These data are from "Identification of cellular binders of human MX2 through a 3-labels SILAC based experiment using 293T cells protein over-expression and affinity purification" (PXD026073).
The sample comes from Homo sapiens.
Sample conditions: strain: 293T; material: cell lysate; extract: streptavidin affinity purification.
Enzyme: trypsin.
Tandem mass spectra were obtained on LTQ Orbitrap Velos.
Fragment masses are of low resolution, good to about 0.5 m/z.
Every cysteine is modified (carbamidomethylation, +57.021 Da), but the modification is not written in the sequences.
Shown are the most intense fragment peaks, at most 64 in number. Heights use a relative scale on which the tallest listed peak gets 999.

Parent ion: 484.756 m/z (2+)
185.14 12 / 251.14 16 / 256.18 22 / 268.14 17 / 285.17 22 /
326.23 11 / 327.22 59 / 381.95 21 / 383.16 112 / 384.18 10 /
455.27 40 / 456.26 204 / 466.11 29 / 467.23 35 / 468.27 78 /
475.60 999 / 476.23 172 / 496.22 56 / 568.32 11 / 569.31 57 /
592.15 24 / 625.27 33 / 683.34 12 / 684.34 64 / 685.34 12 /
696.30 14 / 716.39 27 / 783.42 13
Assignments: 185.14 y1; 256.18 y2; 268.14 b3-NH3; 285.17 b3; 327.22 y3; 383.16 b4-NH3; 384.18 b4-NH3 M+1; 456.26 y4; 475.60 prec-H2O++; 496.22 b5-NH3; 569.31 y5; 625.27 b6-NH3; 684.34 y6; 696.30 b7-NH3
Possible peptides:
* QGVDIEAAR[Label:13C(6)15N(4)]	firm, 99%
Chemical formula: C33[13C]6H67N9[15N]4O15; Intensity explained: 77%; Bonds covered: 6 of 8; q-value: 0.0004; Neutral mass: 967.497 Da; Residues whose order the peaks leave open: Q1-V3